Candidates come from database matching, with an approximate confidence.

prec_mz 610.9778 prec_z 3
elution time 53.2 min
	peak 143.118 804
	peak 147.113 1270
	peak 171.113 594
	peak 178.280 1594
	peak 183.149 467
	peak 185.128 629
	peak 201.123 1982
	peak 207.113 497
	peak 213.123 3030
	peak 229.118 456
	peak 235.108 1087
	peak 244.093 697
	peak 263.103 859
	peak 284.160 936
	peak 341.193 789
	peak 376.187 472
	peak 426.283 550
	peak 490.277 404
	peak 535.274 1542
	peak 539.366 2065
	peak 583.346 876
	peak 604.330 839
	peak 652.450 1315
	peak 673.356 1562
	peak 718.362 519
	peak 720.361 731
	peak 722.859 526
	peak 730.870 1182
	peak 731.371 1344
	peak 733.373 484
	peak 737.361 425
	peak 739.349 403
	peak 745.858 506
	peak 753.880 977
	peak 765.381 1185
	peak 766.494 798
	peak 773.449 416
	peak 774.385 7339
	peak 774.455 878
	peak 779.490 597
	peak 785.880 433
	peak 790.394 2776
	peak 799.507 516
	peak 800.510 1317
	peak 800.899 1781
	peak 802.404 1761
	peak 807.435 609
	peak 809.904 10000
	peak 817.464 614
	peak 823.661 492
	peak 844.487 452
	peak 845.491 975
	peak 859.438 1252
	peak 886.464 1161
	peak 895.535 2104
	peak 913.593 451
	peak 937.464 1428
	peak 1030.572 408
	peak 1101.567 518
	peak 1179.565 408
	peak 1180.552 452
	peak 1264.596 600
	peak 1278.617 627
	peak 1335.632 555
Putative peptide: [+42.0106]-AVASDFYLRYYVGHK 0.99
Mods: acetylation on the N-terminus
Chemical formula: C87H123N21O23
Calculated monoisotopic mass: 1829.9101 Da
Precursor mass error: +0.8 ppm
Backbone bonds with an ion: 8 of 14
From protein: Protein mago nashi homolog 2 (MAGOHB, Q96A72)
Observed mass: 1829.912 Da
Residues the ladder does not order: F6-V12
Identified fragments:
809.90: y13++
774.39: b13++
213.12: b2
800.90: y13-H2O++
673.36: y10++
147.11: y1
859.44: y14++
765.38: b13-H2O++
730.87: y11++
284.16: b3
143.12: int(VA-CO)
341.19: y3
185.13: a2
171.11: int(VA)
737.36: b12-NH3++
Likely interfering peptide: DFLAGGVAAAISK [z=2] - b2 263.10, b3 376.19, b8 731.37, y9 773.45, b9 802.40, y10 844.49

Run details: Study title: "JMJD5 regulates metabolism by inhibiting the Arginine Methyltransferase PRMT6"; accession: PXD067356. Species listed for the study: Homo sapiens and Mus musculus. Sample conditions: genotype: JMJD5 wild type. Digestion of the proteins employed trypsin. Fragment spectra were generated by HCD and measured on Orbitrap Fusion Lumos.